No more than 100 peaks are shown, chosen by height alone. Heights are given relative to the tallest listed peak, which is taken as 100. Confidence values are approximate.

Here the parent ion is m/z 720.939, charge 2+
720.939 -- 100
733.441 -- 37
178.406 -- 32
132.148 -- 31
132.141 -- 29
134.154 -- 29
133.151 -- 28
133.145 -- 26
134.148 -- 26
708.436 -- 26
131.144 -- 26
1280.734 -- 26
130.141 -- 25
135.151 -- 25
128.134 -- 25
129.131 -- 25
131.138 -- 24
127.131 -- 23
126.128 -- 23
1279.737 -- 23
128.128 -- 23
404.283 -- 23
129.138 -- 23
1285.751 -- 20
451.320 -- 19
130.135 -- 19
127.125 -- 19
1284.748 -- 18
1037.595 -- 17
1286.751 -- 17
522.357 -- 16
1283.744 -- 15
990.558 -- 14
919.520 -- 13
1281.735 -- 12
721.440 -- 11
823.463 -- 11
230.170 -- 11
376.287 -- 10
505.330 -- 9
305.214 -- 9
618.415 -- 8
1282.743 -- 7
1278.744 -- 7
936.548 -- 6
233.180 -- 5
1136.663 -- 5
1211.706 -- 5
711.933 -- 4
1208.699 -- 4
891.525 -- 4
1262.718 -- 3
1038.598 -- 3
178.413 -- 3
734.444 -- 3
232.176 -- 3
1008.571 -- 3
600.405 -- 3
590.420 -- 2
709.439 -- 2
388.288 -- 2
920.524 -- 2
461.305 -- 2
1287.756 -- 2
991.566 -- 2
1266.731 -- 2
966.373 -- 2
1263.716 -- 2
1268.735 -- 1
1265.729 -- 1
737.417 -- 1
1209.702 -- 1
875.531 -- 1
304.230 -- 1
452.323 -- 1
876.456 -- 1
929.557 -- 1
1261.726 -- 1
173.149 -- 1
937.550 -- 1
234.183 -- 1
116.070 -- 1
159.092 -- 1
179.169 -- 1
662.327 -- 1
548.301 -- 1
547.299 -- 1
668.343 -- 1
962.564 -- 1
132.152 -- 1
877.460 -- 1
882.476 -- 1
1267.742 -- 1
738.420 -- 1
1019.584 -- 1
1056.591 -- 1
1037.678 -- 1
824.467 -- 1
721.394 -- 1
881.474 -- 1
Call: [+304.2071]-VTLDWAK[+304.2071] - almost certain
Chemical formula: C55[13C]14H111N11[15N]4O17; Calculated monoisotopic mass: 1439.8633 Da; Cleavages seen: 6 of 6; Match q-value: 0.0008; Protein match: Nucleolin (NCL, P19338); Position in protein: 640-646; Taxon: Homo sapiens; Residues the ladder does not order: none
Annotation: [(451.320, "y1"), (522.357, "y2"), (708.436, "y3"), (823.463, "y4"), (936.548, "y5"), (1037.595, "y6"), (404.283, "b1"), (505.330, "b2"), (618.415, "b3"), (733.441, "b4"), (919.520, "b5"), (990.558, "b6"), (1019.584, "y6-H2O"), (600.405, "b3-H2O"), (376.287, "a1"), (590.420, "a3"), (891.525, "a5"), (962.564, "a6"), (711.933, "precursor-H2O 2+"), (720.939, "precursor 2+"), (159.092, "immonium W"), (305.214, "tag ion"), (126.128, "reporter"), (127.125, "reporter"), (127.131, "reporter"), (128.128, "reporter"), (128.134, "reporter"), (129.131, "reporter"), (129.138, "reporter"), (130.135, "reporter"), (130.141, "reporter"), (131.138, "reporter"), (131.144, "reporter"), (132.141, "reporter"), (132.148, "reporter"), (132.152, "reporter"), (133.145, "reporter"), (133.151, "reporter"), (134.148, "reporter"), (134.154, "reporter"), (135.151, "reporter"), (452.323, "y1 13C"), (709.439, "y3 13C"), (721.440, "precursor 2+ 13C"), (734.444, "b4 13C"), (824.467, "y4 13C"), (920.524, "b5 13C"), (937.550, "y5 13C"), (991.566, "b6 13C"), (1038.598, "y6 13C")]

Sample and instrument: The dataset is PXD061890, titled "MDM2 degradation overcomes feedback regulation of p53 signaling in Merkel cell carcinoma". The origin of the sample is Homo sapiens. Cells lysed in 8 M urea/EPPS, reduced (TCEP), alkylated (iodoacetamide), methanol-chloroform precipitated, trypsin digested, TMT labelled and fractionated; analysed on Orbitrap Fusion Lumos. The protease here was trypsin. Setup: Orbitrap Fusion Lumos, HCD.